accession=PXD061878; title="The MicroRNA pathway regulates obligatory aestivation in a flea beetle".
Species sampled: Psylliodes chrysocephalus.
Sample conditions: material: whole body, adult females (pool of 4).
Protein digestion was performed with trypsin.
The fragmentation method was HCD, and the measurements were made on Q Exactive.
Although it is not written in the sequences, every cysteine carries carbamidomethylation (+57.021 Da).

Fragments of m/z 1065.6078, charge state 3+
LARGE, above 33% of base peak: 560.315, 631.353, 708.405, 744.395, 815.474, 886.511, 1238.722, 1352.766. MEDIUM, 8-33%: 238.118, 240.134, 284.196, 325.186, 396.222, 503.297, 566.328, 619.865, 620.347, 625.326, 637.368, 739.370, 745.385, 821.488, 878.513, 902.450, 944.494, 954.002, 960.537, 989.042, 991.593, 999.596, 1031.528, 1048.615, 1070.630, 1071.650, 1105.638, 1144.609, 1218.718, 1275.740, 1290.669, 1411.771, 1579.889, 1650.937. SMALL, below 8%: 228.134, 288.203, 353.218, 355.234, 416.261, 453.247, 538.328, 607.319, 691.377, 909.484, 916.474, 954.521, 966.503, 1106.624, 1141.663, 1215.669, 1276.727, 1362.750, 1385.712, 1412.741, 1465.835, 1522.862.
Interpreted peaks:
- 288.20: y2 +LR
- 416.26: y3 +Q
- 503.30: y4 +S
- 560.32: y5 +G
- 631.35: y6 +A
- 815.47: y8 +AL
- 886.51: y9 +A
- 999.60: y10 +L
- 1070.63: y11 +A
- 1141.66: y12 +A
- 1238.72: y13 +P
- 619.87: y13^2
- 1352.77: y14 +N
- 1465.84: y15 +L
- 1522.86: y16 +G
- 1579.89: y17 +G
- 1650.94: y18 +A
- 960.54: y21^2 +PTA
- 989.04: y22^2 +G
- 325.19: b3 +NPL
- 396.22: b4 +A
- 453.25: b5 +G
- 566.33: b6 +L
- 637.37: b7 +A
- 708.41: b8 +A
- 821.49: b9 +L
- 878.51: b10 +G
- 991.59: b11 +L
- 1048.62: b12 +G
- 1105.64: b13 +G
- 1218.72: b14 +L
- 1275.74: b15 +G
- 620.35: b7-17
- 691.38: b8-17
- 228.13: internal LN
- 240.13: internal PAA
- 284.20: internal LGL
- 353.22: internal PAAL
- 355.23: internal LAGL
Top hit: NPLAGLAALGLGGLGPTAAGGLNPAALAALAGSQLR [99%]
Modified residues: none; Monoisotopic mass: 3193.7935 Da; Precursor error: +2.5 ppm; Backbone bonds with an ion: 29 of 35; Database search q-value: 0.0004; Taxon: Psylliodes chrysocephalus; Observed mass: 3193.802 Da; Order taken from the database: N1-L3, P16-A18, A29-L30, L35-R36